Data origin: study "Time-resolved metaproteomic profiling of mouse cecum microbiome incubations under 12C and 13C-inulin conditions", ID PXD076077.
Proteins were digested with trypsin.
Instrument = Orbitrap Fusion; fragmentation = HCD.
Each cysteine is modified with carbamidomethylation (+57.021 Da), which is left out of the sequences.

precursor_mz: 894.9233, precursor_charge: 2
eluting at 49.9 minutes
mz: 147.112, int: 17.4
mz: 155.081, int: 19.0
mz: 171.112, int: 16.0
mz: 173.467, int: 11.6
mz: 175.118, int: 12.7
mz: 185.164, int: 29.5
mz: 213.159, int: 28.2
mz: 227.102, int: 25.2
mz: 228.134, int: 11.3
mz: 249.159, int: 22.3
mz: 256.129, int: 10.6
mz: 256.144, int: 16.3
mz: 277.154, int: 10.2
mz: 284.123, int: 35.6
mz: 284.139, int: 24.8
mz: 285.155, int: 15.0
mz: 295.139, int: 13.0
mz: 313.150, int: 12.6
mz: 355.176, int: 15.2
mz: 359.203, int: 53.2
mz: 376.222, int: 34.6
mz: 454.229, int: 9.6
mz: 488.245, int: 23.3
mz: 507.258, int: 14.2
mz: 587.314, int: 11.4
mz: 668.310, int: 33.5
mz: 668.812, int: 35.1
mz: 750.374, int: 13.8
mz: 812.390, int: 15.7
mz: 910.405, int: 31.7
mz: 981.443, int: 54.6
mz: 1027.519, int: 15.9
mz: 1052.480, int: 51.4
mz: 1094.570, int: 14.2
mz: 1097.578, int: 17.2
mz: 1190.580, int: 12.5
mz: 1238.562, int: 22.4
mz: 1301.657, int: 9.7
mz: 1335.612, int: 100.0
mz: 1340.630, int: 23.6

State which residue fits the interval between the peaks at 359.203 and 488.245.
The interval measures 129.042 and matches glutamate (E), residue mass 129.043.

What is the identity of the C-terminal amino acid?
The residue is arginine (R).

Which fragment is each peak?
155.081: internal GP | 171.112: b2 | 175.118: y1 | 227.102: internal PE | 228.134: b3 | 256.144: internal PW-CO | 284.123: internal GPE | 284.139: internal PW | 355.176: internal PWA | 359.203: y3 | 454.229: b5 | 488.245: y4 | 587.314: y5 | 668.310: y11++ | 668.812: y11++ iso1 | 750.374: y6 | 910.405: y7 | 981.443: y8 | 1052.480: y9 | 1238.562: y10 | 1335.612: y11

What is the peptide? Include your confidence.
AVGPEPWAACYVEPSR, firm

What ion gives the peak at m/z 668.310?
Ion: y11++. m/z: 668.310. Corresponds to the last 11 residues (PWAACYVEPSR), charge 2+.